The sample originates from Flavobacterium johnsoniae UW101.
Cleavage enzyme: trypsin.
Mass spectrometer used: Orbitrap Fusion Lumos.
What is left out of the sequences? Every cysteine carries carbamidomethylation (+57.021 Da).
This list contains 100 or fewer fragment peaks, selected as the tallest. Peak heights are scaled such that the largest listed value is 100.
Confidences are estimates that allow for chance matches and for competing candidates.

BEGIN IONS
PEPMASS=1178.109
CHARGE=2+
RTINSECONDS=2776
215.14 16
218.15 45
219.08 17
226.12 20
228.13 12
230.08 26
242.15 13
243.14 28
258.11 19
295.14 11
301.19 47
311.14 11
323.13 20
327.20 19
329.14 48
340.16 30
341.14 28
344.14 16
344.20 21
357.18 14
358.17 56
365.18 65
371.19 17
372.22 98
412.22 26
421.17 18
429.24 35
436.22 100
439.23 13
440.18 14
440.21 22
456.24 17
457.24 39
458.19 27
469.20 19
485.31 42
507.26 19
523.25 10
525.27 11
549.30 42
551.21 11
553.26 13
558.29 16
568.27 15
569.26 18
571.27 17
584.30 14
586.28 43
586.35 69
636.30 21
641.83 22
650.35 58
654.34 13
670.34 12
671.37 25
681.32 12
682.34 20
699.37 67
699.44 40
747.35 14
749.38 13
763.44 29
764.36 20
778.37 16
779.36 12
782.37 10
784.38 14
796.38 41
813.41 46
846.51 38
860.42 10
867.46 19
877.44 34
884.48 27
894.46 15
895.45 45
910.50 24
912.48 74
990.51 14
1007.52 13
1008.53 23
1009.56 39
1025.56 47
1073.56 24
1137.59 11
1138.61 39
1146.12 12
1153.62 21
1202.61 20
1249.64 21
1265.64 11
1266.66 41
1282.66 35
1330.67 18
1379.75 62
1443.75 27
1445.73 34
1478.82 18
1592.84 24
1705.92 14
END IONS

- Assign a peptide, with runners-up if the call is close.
  KNDVELNVLQEYFLTIAM(ox)AK
How sure: 0.99
Lower-ranked matches: -

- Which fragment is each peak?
  y2: 218.15
y3: 365.18
y4: 436.22
y5: 549.30
y6: 650.35
y7: 763.44
y8: 910.50
y9: 1073.56
y10: 1202.61
y11: 1330.67
y12: 1443.75
b2: 243.14
b3: 358.17
b4: 457.24
b5: 586.28
b6: 699.37
b7: 813.41
b8: 912.48
b9: 1025.56
b10: 1153.62
b11: 1282.66
b11(2+): 641.83
b12: 1445.73
y3-CH4SO: 301.19
y4-CH4SO: 372.22
y5-CH4SO: 485.31
y6-CH4SO: 586.35
y7-CH4SO: 699.44
y8-CH4SO: 846.51
y9-CH4SO: 1009.56
y10-CH4SO: 1138.61
y11-CH4SO: 1266.66
y12-CH4SO: 1379.75
y13-CH4SO: 1478.82
b2-NH3: 226.12
b3-H2O: 340.16
b3-NH3: 341.14
b4-H2O: 439.23
b4-NH3: 440.21
b5-H2O: 568.27
b5-NH3: 569.26
b6-NH3: 682.34
b7-NH3: 796.38
b8-NH3: 895.45
b9-NH3: 1008.53
b11-NH3: 1265.64
a4: 429.24
a5: 558.29
a6: 671.37
a8: 884.48
p-CH4SO(2+): 1146.12
internal LT: 215.14
internal AM(ox): 219.08
internal LN: 228.13
internal ND: 230.08
internal LQ: 242.15
internal QE: 258.11
internal YF: 311.14
internal LNV: 327.20
internal NDV: 329.14
internal DVE: 344.14
internal ELN: 357.18
internal LQE: 371.19
internal QEY: 421.17
internal EYF: 440.18
internal VELN: 456.24
internal NDVE: 458.19
internal YFLT: 525.27
internal EYFL: 553.26

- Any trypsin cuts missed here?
  Yes; the enzyme missed 1, after K1.

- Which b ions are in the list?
  b2, b3, b4, b5, b6, b7, b8, b9, b10, b11 and b12.